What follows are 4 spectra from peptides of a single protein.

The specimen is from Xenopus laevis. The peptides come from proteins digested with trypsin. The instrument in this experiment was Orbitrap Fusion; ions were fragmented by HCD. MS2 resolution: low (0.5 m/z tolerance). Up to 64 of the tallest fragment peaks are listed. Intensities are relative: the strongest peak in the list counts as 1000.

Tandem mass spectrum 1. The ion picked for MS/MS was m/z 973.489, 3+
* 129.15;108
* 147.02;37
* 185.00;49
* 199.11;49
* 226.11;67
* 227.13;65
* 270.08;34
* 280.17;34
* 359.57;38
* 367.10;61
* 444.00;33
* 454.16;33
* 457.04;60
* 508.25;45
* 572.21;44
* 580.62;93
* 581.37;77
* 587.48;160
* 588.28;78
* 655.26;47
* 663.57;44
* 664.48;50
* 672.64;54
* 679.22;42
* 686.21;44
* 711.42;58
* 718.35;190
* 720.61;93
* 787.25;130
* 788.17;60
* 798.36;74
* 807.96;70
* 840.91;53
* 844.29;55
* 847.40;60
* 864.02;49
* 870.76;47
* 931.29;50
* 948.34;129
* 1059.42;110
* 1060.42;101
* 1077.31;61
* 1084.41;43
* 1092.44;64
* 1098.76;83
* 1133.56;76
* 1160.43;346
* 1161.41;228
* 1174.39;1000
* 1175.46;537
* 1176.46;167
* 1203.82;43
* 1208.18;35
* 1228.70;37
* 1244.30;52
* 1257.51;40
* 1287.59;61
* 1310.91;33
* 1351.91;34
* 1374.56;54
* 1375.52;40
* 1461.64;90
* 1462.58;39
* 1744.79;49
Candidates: {"RNSQTSLGSQTPSLSSLPETEPLTTMR": "confident"}
Fragment ions:
| m/z | ion |
|---|---|
| 508.25 | y4 |
| 718.35 | y6 +PL |
| 359.57 | y6^2 |
| 847.40 | y7 +E |
| 948.34 | y8 +T |
| 1077.31 | y9 +E |
| 1174.39 | y10 +P |
| 1287.59 | y11 +L |
| 1374.56 | y12 +S |
| 1461.64 | y13 +S |
| 787.25 | b7 |
| 844.29 | b8 +G |
| 1059.42 | b10 +SQ |
| 1160.43 | b11 +T |
| 580.62 | b11^2 |
| 1257.51 | b12 +P |
| 672.64 | b13^2 +S |
| 1744.79 | b17 |
| 1208.18 | y23-18^2 |
| 864.02 | b17-18^2 |
| 129.15 | a1 |
| 720.61 | b14-18^2 or b14-17^2 |
| 788.17 | b7 13C |
| 1161.41 | b11 13C |
| 1175.46 | y10 13C |
| 1375.52 | y12 13C |
| 1462.58 | y13 13C |

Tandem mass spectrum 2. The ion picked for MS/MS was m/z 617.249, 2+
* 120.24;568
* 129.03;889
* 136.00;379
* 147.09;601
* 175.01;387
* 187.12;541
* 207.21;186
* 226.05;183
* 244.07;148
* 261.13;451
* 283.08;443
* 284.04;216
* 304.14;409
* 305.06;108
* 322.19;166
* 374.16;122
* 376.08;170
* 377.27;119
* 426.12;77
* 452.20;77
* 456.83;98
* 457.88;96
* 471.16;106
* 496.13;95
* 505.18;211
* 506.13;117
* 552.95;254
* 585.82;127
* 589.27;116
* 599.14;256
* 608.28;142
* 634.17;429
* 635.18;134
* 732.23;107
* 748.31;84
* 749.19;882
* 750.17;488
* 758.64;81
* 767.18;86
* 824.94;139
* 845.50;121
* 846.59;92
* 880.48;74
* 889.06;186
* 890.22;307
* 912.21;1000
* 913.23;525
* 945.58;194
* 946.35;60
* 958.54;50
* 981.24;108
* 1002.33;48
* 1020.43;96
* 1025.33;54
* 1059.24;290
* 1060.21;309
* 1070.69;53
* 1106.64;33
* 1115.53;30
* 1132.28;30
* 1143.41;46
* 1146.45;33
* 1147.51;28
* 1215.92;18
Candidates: {"SSFYDEEDNK": "confident"}
Fragment ions:
| m/z | ion |
|---|---|
| 147.09 | y1 +K |
| 261.13 | y2 +N |
| 376.08 | y3 +D |
| 505.18 | y4 +E |
| 634.17 | y5 +E |
| 749.19 | y6 +D |
| 912.21 | y7 +Y |
| 456.83 | y7^2 |
| 1146.45 | y9 +SF |
| 175.01 | b2 +SS |
| 322.19 | b3 +F |
| 129.03 | y1-18 |
| 244.07 | y2-17 |
| 732.23 | y6-17 |
| 304.14 | b3-18 |
| 1059.24 | y8 or a9 |
| 608.28 | p-18^2 |
| 136.00 | imm Y |
| 635.18 | y5 13C |
| 750.17 | y6 13C |
| 913.23 | y7 13C |
| 1147.51 | y9 13C |

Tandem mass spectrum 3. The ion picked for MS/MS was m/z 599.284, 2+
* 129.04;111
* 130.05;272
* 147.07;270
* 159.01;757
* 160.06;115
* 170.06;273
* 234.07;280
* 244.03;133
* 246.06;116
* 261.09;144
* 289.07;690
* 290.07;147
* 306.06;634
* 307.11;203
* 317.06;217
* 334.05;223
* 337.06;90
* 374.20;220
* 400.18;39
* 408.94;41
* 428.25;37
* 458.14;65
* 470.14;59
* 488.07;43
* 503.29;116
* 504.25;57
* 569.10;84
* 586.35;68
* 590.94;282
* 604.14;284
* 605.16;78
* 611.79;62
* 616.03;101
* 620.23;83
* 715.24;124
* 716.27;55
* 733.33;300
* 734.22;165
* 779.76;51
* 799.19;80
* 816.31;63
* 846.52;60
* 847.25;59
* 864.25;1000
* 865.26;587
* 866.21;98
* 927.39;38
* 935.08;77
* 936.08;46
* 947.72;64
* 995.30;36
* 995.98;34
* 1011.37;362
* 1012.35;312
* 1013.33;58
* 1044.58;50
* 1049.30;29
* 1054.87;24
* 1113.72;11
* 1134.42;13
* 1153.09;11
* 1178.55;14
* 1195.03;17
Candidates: {"WFMETEGAVK": "confident"}
Fragment ions:
| m/z | ion |
|---|---|
| 147.07 | y1 +K |
| 246.06 | y2 +V |
| 317.06 | y3 +A |
| 374.20 | y4 +G |
| 503.29 | y5 +E |
| 604.14 | y6 +T |
| 733.33 | y7 +E |
| 864.25 | y8 +M |
| 1011.37 | y9 +F |
| 334.05 | b2 +WF |
| 129.04 | y1-18 |
| 130.05 | y1-17 |
| 586.35 | y6-18 |
| 715.24 | y7-18 |
| 847.25 | y8-17 |
| 306.06 | a2 |
| 605.16 | y6 13C |
| 734.22 | y7 13C |
| 865.26 | y8 13C |

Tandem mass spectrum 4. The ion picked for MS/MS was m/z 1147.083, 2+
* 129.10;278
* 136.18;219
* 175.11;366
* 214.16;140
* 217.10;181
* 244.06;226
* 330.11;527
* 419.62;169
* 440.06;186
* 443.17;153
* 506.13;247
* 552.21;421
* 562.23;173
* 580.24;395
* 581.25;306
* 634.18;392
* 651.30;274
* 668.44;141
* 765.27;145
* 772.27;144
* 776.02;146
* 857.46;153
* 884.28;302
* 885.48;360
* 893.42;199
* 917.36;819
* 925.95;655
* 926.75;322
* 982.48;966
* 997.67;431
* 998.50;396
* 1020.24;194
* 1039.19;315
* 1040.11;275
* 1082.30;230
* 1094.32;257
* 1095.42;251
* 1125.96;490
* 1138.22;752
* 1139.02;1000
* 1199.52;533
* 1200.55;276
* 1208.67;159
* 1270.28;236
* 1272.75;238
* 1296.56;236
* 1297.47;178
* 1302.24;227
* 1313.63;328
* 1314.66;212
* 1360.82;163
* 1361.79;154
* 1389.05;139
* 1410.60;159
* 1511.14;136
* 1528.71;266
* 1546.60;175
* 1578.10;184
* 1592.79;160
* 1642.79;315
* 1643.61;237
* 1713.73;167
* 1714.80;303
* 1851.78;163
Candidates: {"SEILHANSELSDIHIQSMLR": "confident"}
Fragment ions:
| m/z | ion |
|---|---|
| 175.11 | y1 +R |
| 506.13 | y4 +SML |
| 634.18 | y5 +Q |
| 884.28 | y7 +HI |
| 997.67 | y8 +I |
| 1199.52 | y10 +SD |
| 1528.71 | y13 +SEL |
| 1642.79 | y14 +N |
| 1713.73 | y15 +A |
| 857.46 | y15^2 |
| 925.95 | y16^2 +H |
| 982.48 | y17^2 +L |
| 1039.19 | y18^2 +I |
| 217.10 | b2 +SE |
| 330.11 | b3 +I |
| 443.17 | b4 +L |
| 580.24 | b5 +H |
| 651.30 | b6 +A |
| 765.27 | b7 +N |
| 1296.56 | b12 |
| 1546.60 | b14 +IH |
| 562.23 | b5-18 |
| 1138.22 | p-18^2 |
| 1139.02 | p-17^2 |
| 1200.55 | y10 13C |
| 1297.47 | b12 13C |
| 1643.61 | y14 13C |

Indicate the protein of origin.
acetyl-CoA carboxylase (LOC108715603, A0A1L8HZX3).